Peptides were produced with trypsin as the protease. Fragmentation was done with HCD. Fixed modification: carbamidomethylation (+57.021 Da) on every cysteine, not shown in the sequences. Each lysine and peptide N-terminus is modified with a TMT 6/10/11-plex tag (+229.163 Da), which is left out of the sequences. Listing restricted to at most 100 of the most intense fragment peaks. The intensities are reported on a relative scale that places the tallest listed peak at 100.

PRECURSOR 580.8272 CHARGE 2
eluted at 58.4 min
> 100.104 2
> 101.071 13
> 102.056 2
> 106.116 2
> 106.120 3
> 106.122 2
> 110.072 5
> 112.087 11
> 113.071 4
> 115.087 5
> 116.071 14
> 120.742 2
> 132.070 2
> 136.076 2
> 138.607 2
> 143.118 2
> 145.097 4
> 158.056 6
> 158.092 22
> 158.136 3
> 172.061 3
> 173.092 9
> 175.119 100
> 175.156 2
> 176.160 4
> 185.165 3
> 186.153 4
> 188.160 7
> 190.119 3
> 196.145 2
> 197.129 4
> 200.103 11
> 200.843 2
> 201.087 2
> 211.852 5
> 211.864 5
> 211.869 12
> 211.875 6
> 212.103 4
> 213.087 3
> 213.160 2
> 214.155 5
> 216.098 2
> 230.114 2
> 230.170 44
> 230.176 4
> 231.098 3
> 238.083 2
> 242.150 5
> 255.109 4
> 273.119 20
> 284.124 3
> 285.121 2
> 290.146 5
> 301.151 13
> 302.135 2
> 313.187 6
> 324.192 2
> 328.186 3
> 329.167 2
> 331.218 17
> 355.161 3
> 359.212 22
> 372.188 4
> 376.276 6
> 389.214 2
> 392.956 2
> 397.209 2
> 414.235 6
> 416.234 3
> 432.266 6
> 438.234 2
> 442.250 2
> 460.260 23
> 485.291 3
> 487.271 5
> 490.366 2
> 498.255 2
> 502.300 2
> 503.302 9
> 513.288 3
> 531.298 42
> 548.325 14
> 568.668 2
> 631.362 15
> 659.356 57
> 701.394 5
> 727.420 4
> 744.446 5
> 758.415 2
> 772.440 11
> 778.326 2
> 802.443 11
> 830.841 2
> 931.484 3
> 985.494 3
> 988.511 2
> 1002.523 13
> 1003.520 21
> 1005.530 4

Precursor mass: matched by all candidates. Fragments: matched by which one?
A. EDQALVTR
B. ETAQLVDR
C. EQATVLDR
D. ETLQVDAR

B, i.e. ETAQLVDR. Matching b and y ions: 3 for A, 11 for B, 8 for C and 5 for D.

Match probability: 0.99
Annotated peaks:
- 101.071: imm Q
- 102.056: imm E
- 112.087: imm R-NH3
- 145.097: internal-TA-CO
- 158.092: y1-NH3
- 173.092: internal-TA
- 175.119: y1
- 185.165: internal-LV-CO
- 200.103: internal-AQ
- 213.160: internal-LV
- 214.155: internal-QL-CO
- 230.170: intact tag
- 242.150: internal-QL
- 273.119: y2-NH3
- 290.146: y2
- 301.151: internal-TAQ
- 313.187: internal-AQL
- 328.186: internal-LVD
- 331.218: a1
- 359.212: b1
- 372.188: y3-NH3
- 389.214: y3
- 414.235: internal-TAQL
- 432.266: a2
- 442.250: b2-H2O
- 460.260: b2
- 502.300: y4
- 503.302: a3
- 513.288: b3-H2O
- 531.298: b3
- 631.362: a4
- 659.356: b4
- 701.394: y6
- 744.446: a5
- 772.440: b5
- 802.443: y7